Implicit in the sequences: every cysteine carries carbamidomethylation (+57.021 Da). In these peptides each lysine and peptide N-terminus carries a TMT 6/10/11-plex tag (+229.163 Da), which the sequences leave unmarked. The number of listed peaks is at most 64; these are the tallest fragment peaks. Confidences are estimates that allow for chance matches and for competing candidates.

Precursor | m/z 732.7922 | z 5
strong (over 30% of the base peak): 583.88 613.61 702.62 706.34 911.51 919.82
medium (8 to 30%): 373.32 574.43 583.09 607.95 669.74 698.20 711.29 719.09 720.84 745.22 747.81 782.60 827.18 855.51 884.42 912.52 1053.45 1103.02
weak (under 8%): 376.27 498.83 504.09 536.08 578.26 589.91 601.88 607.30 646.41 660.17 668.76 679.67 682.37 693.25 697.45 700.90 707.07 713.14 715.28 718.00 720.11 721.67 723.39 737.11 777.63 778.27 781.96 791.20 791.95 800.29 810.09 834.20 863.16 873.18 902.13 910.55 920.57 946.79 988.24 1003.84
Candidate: INNAHTIGCNAVSWAPAVVPGSLIDQPSGQK - almost certain
Formula: C155[13C]8H261N43[15N]2O48S
Mass error: -1.3 ppm
Share of listed intensity explained: 32%
Bonds covered: 9 of 30
Protein match: Protein SEC13 homolog (Sec13, Q9D1M0)
Taxon: Mus musculus
Order not fixed by the main ion series: I1-V12, S13-W14, A17-V18, P20-S22, L23-Q26, P27-Q30
Matched peaks: 373.32 y5++; 376.27 y1; 607.95 y9++; 745.22 y5; 747.81 b12++; 855.51 y6-H2O; 863.16 y15++; 884.42 b14++; 911.51 y16++; 919.82 b15++; 1053.45 b18++; 1103.02 b19++

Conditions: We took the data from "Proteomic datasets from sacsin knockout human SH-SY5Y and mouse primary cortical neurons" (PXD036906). The origin of the sample is Mus musculus. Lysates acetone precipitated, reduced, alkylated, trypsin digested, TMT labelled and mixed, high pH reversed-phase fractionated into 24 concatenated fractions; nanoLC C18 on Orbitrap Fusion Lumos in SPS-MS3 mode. Cleavage enzyme: trypsin. Method used for fragmentation: CID. Fragment m/z values are accurate only to about 0.5.